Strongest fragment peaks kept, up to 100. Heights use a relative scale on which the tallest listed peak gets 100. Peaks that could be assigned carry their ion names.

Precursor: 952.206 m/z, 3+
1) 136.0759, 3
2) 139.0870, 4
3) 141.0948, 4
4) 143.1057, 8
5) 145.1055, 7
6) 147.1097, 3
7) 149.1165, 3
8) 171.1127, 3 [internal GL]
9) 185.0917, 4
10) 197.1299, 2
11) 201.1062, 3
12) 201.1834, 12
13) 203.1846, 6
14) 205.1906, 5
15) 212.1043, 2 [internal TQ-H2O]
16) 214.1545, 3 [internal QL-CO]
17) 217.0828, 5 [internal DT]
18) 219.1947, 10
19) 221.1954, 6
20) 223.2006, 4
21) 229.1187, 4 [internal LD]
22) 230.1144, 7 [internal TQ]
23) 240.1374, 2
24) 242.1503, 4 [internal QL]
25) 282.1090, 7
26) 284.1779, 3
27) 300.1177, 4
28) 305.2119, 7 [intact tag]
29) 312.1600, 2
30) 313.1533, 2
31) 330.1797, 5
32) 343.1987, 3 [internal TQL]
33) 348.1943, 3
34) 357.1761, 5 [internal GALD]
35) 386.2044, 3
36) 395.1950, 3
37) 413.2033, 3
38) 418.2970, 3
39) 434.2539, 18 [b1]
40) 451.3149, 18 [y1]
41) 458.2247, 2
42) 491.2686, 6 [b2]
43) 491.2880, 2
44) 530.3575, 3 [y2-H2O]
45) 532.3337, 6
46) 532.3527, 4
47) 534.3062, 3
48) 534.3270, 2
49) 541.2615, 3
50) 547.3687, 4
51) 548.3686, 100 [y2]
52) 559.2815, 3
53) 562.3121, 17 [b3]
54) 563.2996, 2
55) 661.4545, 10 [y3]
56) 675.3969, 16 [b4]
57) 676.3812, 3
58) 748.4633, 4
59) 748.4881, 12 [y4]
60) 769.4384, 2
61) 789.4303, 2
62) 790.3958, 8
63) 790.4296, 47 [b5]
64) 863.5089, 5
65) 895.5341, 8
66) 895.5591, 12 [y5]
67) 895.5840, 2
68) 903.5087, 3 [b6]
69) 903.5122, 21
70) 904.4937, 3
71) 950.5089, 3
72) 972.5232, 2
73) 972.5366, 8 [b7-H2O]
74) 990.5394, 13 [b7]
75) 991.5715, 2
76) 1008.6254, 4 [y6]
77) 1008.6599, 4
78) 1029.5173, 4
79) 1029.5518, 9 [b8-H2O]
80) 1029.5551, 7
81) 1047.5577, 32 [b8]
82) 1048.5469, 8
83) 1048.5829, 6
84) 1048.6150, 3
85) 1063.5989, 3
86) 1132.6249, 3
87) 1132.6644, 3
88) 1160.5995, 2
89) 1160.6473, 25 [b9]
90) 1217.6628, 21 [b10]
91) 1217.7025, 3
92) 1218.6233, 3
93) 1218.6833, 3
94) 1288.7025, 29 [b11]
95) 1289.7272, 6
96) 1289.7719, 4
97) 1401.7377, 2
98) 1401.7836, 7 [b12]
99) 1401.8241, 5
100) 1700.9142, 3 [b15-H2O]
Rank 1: [+304.2054]-EGALDLSGLGAIDTTQLFSLPK[+304.2054]
Reliability: confident
Chemical formula: C114[13C]14H212N30[15N]2O40 | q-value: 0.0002 | Protein match: phosphoenolpyruvate carboxykinase (GTP) (PCK2, A0ABI7ZXR9) | Protein's organism: Felis catus | Residues the ladder does not order: D13-Q16

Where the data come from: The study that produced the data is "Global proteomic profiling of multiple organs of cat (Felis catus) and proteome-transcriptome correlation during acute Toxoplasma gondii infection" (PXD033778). Taxonomy: Felis catus. Protein digestion was performed with trypsin. MS used: TripleTOF 5600.